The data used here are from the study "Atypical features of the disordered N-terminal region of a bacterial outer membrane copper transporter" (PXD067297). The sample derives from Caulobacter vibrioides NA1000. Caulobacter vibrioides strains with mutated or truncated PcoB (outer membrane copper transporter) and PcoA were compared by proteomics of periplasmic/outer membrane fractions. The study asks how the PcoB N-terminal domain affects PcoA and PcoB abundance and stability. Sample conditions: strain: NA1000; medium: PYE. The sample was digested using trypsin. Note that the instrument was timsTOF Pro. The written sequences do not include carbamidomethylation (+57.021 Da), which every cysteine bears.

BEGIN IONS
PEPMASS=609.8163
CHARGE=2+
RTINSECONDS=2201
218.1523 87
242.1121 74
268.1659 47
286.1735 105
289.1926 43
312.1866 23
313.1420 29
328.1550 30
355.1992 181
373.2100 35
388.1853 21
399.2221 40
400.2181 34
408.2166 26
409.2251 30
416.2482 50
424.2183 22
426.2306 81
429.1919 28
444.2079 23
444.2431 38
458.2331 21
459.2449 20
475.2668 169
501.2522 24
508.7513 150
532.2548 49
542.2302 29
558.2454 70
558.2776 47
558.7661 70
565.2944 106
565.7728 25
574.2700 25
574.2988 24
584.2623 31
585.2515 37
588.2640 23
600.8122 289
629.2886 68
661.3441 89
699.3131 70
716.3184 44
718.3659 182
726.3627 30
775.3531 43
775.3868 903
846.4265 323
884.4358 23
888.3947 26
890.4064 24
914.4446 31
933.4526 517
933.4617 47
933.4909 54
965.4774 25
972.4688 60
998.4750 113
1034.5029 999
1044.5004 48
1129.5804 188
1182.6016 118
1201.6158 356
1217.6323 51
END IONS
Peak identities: y2 (218.1523), b3-H2O (268.1659), b3 (286.1735), y3 (289.1926), b4-H2O (355.1992), b4 (373.2100), a5 (416.2482), b5-H2O (426.2306), b5 (444.2431), y4-NH3 (458.2331), y4 (475.2668), y10-H2O++ (508.7513), b7 (558.2776), y11-H2O++ (565.2944), y11++ (574.2988), parent-H2O++ (600.8122), y5 (661.3441), y6 (718.3659), b8-H2O (726.3627), y7 (775.3868), y8 (846.4265), y9 (933.4617), y10 (1034.5029), y11-H2O (1129.5804)
Top hit: ALTSAGGWWAAK (near certain, 99%)
Modified residues: none | Precursor error: -1.0 ppm | Intensity explained: 63% | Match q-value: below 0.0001 | From protein: Xaa-pro dipeptidyl-peptidase (CCNA_02237, A0A0H3CBJ5) | Location: 419-430 | Taxon: Caulobacter vibrioides | Observed mass: 1217.618 Da | Residues the ladder does not order: A11-K12